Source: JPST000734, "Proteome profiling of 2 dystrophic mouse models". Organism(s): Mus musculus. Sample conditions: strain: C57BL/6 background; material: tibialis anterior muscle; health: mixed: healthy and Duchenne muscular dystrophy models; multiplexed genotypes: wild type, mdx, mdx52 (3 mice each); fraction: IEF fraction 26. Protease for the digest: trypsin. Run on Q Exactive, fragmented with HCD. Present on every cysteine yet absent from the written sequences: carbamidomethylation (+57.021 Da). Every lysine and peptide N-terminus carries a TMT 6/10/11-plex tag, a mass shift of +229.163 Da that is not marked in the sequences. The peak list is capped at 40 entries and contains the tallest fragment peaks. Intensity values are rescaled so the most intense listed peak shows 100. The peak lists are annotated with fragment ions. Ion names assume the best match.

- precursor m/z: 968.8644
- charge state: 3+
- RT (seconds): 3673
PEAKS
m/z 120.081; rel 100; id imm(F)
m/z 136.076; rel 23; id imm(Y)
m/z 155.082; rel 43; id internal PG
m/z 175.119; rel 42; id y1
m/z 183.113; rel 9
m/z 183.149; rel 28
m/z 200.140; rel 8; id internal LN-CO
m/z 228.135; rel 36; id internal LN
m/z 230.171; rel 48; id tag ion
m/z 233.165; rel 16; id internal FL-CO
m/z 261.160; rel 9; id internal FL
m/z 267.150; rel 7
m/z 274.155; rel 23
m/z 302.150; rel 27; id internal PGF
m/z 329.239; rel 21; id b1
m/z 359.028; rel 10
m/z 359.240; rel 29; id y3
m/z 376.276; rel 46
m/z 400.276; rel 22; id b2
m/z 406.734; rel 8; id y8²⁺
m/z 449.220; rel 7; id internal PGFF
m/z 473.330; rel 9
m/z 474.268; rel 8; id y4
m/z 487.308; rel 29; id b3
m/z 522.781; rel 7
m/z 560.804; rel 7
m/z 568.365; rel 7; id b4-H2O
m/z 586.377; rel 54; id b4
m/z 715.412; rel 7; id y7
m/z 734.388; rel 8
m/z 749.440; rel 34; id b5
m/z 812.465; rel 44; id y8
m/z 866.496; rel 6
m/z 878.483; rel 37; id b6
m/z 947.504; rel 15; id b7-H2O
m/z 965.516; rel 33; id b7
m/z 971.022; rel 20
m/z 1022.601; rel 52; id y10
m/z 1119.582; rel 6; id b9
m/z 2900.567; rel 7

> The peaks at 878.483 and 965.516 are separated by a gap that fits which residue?
Measured gap 87.033 versus residue mass 87.032: a match to serine (S).

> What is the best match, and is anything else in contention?
VASVYESPGFFLNLEPIPGALDALR
ID confidence: 99%
Competing matches: none

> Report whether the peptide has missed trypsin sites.
Missed cleavages: none.

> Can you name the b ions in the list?
b1, b2, b3, b4, b5, b6, b7 and b9.

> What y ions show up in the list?
y1, y3, y4, y7, y8 and y10.

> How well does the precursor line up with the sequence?
Referenced to the computed m/z of 968.8618, the error is +2.7 ppm.